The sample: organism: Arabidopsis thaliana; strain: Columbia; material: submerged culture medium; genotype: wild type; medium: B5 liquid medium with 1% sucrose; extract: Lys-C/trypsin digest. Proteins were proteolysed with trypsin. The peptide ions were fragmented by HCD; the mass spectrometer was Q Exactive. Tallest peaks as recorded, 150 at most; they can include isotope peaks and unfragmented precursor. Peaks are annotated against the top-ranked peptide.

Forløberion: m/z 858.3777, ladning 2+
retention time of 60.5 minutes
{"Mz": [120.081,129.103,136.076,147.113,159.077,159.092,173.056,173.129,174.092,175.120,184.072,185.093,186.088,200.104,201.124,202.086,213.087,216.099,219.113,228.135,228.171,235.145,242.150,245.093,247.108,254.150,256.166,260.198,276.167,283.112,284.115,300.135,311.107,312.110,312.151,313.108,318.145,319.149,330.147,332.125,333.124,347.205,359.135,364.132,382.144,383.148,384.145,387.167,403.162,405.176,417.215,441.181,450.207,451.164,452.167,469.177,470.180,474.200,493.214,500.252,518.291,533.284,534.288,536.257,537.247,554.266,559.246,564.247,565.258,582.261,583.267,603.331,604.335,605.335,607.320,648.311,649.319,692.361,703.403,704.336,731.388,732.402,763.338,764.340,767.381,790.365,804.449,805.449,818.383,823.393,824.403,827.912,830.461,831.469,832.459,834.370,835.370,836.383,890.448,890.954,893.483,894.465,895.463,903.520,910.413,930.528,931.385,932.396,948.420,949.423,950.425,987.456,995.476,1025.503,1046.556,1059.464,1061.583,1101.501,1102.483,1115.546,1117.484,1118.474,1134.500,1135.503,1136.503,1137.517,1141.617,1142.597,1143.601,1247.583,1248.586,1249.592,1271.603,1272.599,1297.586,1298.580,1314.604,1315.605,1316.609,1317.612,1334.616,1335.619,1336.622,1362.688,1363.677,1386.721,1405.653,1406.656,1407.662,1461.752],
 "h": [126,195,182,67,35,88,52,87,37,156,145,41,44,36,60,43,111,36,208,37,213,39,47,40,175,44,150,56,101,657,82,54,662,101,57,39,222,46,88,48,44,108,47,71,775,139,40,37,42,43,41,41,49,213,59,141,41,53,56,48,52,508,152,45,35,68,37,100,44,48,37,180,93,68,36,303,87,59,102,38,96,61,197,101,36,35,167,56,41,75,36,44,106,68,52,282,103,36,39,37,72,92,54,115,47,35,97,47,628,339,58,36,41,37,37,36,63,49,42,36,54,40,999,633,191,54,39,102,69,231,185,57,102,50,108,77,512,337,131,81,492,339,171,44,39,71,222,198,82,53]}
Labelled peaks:
mz,ion
175.120,y1 +R
276.167,y2 +T
347.205,y3 +A
533.284,y4 +W
648.311,y5 +D
763.338,y6 +D
834.370,y7 +A
948.420,y8 +N
1134.500,y9 +W
1247.583,y10 +L
1334.616,y11 +S
1405.653,y12 +A
311.107,b2 +M[+15.9949]Y
382.144,b3 +A
469.177,b4 +S
582.261,b5 +L
931.385,y8-NH3
559.246,y9-NH3²⁺
247.108,b2-CH4SO
318.145,b3-CH4SO
364.132,b3-H2O
405.176,b4-CH4SO
451.164,b4-H2O
564.247,b5-H2O
818.383,b7-CH4SO
283.112,a2
441.181,a4
554.266,a5
159.077,AS internal
173.129,SL-CO internal
186.088,NA internal
201.124,SL internal
474.200,DWAT internal
136.076,imm. Y
159.092,imm. W
284.115,a2 isotope
312.110,b2 isotope
319.149,b3-CH4SO isotope
383.148,b3 isotope
452.167,b4-H2O isotope
470.180,b4 isotope
534.288,y4 isotope
583.267,b5 isotope
649.319,y5 isotope
764.340,y6 isotope
835.370,y7 isotope
932.396,y8-NH3 isotope
949.423,y8 isotope
950.425,y8 2nd isotope
1135.503,y9 isotope
1136.503,y9 2nd isotope
1248.586,y10 isotope
1249.592,y10 2nd isotope
1335.619,y11 isotope
1336.622,y11 2nd isotope
1406.656,y12 isotope
1407.662,y12 2nd isotope
Best match: M[+15.9949]YASLWNADDWATR
Assignment confidence: very strong
Alternative assignments: none
Molecular formula: C76H106N20O24S | Precursor mass error: -0.1 ppm | From protein: Xyloglucan endotransglucosylase/hydrolase protein 24 (XTH24, P24806) | Measured neutral mass: 1714.741 Da | Residues the ladder does not order: M1-Y2